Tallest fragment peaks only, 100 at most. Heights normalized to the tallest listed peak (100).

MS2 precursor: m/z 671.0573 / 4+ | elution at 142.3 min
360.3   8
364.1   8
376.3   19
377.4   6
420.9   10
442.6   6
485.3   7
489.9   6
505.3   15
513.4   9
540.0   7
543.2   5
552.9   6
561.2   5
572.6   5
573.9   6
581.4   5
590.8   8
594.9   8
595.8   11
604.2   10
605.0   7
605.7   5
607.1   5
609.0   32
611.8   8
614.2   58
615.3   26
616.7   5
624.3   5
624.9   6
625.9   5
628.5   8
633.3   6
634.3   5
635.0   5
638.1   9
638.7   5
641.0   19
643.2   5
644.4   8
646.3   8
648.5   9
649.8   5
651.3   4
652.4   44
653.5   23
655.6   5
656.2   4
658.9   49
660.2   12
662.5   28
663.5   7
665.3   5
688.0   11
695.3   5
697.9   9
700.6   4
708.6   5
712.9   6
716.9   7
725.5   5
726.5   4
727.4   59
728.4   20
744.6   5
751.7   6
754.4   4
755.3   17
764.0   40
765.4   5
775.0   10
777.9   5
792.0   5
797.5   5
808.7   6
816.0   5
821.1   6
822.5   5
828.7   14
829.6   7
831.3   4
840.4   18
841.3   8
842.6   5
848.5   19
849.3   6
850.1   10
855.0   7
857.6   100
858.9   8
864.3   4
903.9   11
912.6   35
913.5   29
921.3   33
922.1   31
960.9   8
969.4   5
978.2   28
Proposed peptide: unassigned

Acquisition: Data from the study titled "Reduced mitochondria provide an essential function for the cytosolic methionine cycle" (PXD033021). Source species: Paratrimastix pyriformis. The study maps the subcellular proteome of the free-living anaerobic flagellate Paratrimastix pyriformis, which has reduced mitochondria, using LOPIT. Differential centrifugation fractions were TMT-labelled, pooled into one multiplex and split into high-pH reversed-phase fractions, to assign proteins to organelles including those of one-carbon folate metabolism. Conditions of this sample: material: cells; tmt channels: differential centrifugation subcellular fractions (LOPIT). Enzymatic digestion was performed using trypsin. Acquisition: CID on Orbitrap Fusion. MS2 resolution: low (0.5 m/z tolerance).